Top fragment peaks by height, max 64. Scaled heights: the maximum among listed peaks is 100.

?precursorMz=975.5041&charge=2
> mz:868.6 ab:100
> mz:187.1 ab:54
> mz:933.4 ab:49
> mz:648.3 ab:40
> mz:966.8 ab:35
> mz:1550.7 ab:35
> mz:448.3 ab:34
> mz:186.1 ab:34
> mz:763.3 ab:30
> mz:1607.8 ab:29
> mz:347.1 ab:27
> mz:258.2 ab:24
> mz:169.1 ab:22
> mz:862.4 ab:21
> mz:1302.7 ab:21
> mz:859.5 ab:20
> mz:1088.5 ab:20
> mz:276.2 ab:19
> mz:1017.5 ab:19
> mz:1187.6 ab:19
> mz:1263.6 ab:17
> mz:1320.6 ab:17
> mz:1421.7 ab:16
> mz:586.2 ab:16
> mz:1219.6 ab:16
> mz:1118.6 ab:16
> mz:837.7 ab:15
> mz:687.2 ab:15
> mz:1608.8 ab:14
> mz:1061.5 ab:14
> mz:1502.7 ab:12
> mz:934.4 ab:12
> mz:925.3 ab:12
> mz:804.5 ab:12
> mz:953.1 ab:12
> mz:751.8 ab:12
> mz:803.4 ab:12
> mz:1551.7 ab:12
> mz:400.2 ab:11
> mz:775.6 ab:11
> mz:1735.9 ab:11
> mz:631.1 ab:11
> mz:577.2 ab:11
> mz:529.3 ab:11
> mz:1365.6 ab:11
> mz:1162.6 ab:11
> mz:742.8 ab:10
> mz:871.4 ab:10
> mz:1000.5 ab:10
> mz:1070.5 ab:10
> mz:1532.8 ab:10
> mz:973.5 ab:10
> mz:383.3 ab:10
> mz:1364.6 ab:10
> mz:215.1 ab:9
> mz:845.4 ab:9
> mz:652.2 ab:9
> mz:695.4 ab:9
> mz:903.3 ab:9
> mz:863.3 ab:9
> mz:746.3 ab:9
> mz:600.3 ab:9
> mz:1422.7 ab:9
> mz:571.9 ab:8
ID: no confident match
Precursor neutral mass: 1948.994 Da

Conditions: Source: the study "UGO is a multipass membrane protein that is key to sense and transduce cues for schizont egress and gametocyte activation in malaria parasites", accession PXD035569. This sample is of Plasmodium berghei ANKA origin. Sample details: strain: ANKA; material: purified gametocytes; extract: co-immunoprecipitation, on-bead trypsin digest. The digest was prepared with trypsin. Acquisition instrument: Orbitrap Fusion Lumos. Fragment m/z values are accurate only to about 0.5.